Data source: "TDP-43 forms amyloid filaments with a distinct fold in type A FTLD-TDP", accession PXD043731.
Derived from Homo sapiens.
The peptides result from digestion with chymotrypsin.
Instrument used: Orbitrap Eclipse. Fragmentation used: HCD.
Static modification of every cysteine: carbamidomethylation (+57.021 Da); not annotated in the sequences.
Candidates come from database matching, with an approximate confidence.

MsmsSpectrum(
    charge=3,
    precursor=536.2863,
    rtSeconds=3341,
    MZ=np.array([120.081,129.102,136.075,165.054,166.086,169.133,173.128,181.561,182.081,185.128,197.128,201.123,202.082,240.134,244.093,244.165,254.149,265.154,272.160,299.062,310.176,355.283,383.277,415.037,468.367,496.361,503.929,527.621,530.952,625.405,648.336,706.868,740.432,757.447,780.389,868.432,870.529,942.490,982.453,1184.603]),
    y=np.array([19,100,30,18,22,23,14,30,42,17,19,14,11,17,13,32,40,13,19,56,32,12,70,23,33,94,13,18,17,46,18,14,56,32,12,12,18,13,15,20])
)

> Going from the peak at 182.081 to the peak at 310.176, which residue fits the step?
With a residue mass of 128.095, lysine (K) matches the gap of 128.095.

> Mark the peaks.
b4 = 496.361 | b3 = 383.277 | b6 = 740.432 | b5 = 625.405 | y1 = 182.081 | a4 = 468.367 | y2 = 310.176 | imm Y = 136.075 | b10 = 1184.603 | y5-17 = 648.336 | y8 = 982.453 | b8 = 942.490 | internal DQ = 244.093 | y6 = 780.389 | a3 = 355.283

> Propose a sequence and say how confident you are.
RILIEDSDQNLKY (prob. 99%)

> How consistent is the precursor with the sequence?
Error in ppm: +0.5 (calculated m/z 536.2860).